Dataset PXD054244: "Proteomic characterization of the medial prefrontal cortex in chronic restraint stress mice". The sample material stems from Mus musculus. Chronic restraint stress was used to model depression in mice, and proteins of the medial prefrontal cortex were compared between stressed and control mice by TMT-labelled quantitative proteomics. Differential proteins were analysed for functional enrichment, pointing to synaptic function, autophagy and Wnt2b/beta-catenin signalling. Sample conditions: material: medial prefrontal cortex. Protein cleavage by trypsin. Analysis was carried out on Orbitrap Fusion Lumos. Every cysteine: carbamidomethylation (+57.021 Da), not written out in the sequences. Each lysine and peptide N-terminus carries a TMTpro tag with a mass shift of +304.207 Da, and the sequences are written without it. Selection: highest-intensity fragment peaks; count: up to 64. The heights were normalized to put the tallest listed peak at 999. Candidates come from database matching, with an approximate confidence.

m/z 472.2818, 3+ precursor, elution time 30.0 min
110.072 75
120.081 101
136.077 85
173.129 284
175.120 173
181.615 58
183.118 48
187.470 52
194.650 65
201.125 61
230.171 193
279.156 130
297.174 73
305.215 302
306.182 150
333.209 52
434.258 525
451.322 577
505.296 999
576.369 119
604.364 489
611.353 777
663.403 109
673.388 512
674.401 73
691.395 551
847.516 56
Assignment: EAVSICK 98%
Mods: only the fixed ones
Molecular formula: C49[13C]14H109N11[15N]4O18S
Calculated mass: 1413.8147 Da
Cleavages seen: 6 of 6
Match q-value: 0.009
Protein: Protein kinase C alpha type (Prkca, P20444)
Residues: 564-570
Protein's organism: Mus musculus
Order taken from the database: none
Annotated peaks: 451.322 y1, 611.353 y2, 306.182 y2(2+), 434.258 b1, 505.296 b2, 604.364 b3, 691.395 b4, 673.388 b4-18, 576.369 a3, 663.403 a4, 173.129 SI-28 internal, 201.125 SI internal, 305.215 cleaved tag